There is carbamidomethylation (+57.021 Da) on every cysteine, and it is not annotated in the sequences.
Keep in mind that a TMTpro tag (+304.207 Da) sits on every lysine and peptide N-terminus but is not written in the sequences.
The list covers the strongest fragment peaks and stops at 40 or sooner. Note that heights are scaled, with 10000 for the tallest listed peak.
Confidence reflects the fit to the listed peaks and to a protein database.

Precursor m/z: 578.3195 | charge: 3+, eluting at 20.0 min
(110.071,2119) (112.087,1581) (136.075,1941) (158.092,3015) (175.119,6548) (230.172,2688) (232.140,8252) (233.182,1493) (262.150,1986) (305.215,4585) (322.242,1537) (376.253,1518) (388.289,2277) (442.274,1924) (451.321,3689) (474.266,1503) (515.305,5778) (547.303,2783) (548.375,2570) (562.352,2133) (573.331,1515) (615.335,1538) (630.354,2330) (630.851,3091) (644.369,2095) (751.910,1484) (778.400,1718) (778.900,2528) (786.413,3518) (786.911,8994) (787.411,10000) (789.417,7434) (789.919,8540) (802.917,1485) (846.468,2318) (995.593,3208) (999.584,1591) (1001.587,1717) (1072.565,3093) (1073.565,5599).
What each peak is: immonium R-NH3 (112.087), y1-NH3 (158.092), y1 (175.119), y2 (232.140), tag ion (305.215), b1 (376.253), y4 (474.266), y5 (573.331), b9(2+) (630.354), b9(2+) iso1 (630.851), b3-NH3 (644.369), y8 (846.468), y10 (1072.565)
Likeliest peptide: AERPESSVVLEGR
Posterior probability: 99%
Elemental formula: C67[13C]7H126N20[15N]2O25
Precursor mass error: -4.2 ppm
Backbone bonds with an ion: 7 of 12
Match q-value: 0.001
Protein's organism: Homo sapiens
Order not fixed by the main ion series: E2-R3, P4-E5, S6-V8, L10-E11

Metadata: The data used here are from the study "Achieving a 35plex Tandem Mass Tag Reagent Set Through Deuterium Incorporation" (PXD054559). Sample: Homo sapiens. Recorded for this sample: material: cells. The proteins underwent trypsin digestion. Fragmentation by HCD.